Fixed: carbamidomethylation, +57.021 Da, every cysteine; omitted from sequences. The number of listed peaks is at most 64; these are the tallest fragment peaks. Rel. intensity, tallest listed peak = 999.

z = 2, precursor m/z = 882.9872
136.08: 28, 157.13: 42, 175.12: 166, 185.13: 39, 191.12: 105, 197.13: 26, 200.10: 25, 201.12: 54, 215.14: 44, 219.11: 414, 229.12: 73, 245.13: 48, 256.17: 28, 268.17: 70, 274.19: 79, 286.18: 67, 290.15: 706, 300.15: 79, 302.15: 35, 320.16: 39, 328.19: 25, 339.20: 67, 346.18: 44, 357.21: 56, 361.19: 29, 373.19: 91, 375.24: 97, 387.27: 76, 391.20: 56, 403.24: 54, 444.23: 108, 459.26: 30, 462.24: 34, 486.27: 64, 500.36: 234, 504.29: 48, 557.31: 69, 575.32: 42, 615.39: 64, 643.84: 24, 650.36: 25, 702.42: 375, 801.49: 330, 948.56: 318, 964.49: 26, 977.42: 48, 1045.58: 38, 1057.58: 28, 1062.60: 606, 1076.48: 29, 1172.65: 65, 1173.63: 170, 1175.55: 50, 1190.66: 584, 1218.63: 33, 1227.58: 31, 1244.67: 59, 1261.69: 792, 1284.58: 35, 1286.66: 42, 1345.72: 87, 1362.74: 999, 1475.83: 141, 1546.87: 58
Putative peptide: FAALTAQNFVSDLLVR
Confidence in the match: 99%
Other candidates: none in contention
Calculated mass: 1763.9570 Da | Mass error: +1.6 ppm | Matched intensity: 87% | Bond coverage: 14 of 15 | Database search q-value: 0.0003 | Source protein: Riboflavin biosynthesis protein (TUM16652_21940, A0ABD0BQ20) | Taxon: Enterobacter cloacae | Observed mass: 1763.960 Da | Order not shown by the fragments: F1-A2
What each peak is:
  157.13 int(AL-CO)
  175.12 y1
  185.13 int(AL)
  191.12 a2
  197.13 int(LT-H2O)
  200.10 int(AQ)
  201.12 int(DL-CO)
  215.14 int(LT)
  219.11 b2
  229.12 int(DL)
  256.17 int(AAL)
  268.17 int(ALT-H2O)
  274.19 y2
  286.18 int(ALT)
  290.15 b3
  357.21 int(AALT)
  361.19 int(NFV)
  375.24 a4
  387.27 y3
  403.24 b4
  486.27 b5-H2O
  500.36 y4
  504.29 b5
  557.31 b6-H2O
  575.32 b6
  615.39 y5
  702.42 y6
  801.49 y7
  948.56 y8
  964.49 b9
  1062.60 y9
  1172.65 y10-H2O
  1173.63 y10-NH3
  1190.66 y10
  1244.67 y11-NH3
  1261.69 y11
  1345.72 y12-NH3
  1362.74 y12
  1475.83 y13
  1546.87 y14

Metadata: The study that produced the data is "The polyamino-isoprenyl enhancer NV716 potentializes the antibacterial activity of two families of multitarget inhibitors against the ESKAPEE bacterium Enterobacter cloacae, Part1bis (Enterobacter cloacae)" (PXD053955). The specimen is from Enterobacter cloacae. The sample: strain: ATCC 23355; material: cell lysate; extract: streptavidin enrichment of click-labelled proteins. Proteolysis was carried out with trypsin. The instrument used was Q Exactive Plus. Where isotope peaks gave a fragment's charge, it was converted to its singly charged m/z.